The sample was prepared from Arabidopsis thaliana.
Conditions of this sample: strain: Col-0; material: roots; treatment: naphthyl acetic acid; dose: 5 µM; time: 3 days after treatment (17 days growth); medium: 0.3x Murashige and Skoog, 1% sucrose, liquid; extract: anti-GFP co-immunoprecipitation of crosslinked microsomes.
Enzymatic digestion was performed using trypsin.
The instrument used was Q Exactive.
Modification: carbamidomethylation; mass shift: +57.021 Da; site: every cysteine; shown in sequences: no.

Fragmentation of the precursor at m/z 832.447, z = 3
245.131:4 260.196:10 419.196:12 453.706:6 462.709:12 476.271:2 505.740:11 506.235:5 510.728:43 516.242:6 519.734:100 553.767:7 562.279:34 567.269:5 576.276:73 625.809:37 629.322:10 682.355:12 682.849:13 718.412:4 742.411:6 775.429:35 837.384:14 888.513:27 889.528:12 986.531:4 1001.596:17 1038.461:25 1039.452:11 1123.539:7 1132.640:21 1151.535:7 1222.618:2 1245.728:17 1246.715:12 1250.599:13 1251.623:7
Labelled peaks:
m/z 260.196: y2 +LK
m/z 476.271: y4 +TD
m/z 718.412: y6 +NK
m/z 775.429: y7 +G
m/z 888.513: y8 +I
m/z 1001.596: y9 +L
m/z 1132.640: y10 +M
m/z 1245.728: y11 +I
m/z 837.384: b7
m/z 419.196: b7 2+
m/z 462.709: b8 2+ +S
m/z 1038.461: b9 +N
m/z 519.734: b9 2+
m/z 1151.535: b10 +I
m/z 576.276: b10 2+
m/z 1250.599: b11 +V
m/z 625.809: b11 2+
m/z 682.355: b12 2+ +I
m/z 453.706: b8-H2O 2+
m/z 510.728: b9-H2O 2+
m/z 567.269: b10-H2O 2+
m/z 1222.618: a11
m/z 245.131: int(IM)
Rank 1: ELRDHADSNIVIMLIGNKTDLK, probability 99%
PTMs: none
Molecular formula: C107H183N31O35S
Calculated monoisotopic mass: 2494.3214 Da
Share of listed intensity explained: 77%
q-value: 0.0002
Stretches of unproven order: E1-D7, N17-K18, T19-D20, L21-K22